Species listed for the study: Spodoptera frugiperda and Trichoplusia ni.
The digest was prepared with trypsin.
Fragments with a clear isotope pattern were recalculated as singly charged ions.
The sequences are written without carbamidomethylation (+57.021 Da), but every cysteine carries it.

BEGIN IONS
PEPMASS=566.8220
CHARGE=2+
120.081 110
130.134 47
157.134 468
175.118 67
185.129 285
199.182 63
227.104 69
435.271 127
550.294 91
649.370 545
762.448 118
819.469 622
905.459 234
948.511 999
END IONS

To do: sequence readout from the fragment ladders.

Since the precursor at m/z 566.8220 has charge 2+, its neutral mass is 1131.629 Da.

y-ion ladder, read starting at the C-terminus, from H2O plus a proton (19.018):
y1 175.118: +156.100 = R
y3 435.271: +260.153 = a gap (could be F + L/I, in either order)
y4 550.294: +115.023 = a gap consistent with D
y5 649.370: +99.076 = V
y6 762.448: +113.078 = L/I
y7 819.469: +57.021 = G
y8 948.511: +129.042 = E
What is left from the last y ion to MH+: 184.13 = a gap (could be A + L/I, in either order)

What the steps support is <184.13>EGLV<115.023><260.153>R; they leave the rest open. Mass does not tell L from I, so L stands for either.

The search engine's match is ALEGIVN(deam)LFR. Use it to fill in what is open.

- AL: calculated 184.121, observed 184.13
- N(deam): calculated 115.027, observed 115.023
- LF: calculated 260.152, observed 260.153
The peptide's calculated mass is 1131.629 Da.

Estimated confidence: very strong
Peaks accounted for: 175.118: y1 | 435.271: y3 | 550.294: y4 | 649.370: y5 | 762.448: y6 | 819.469: y7 | 948.511: y8 | 185.129: b2 | 157.134: a2 | 120.081: immonium F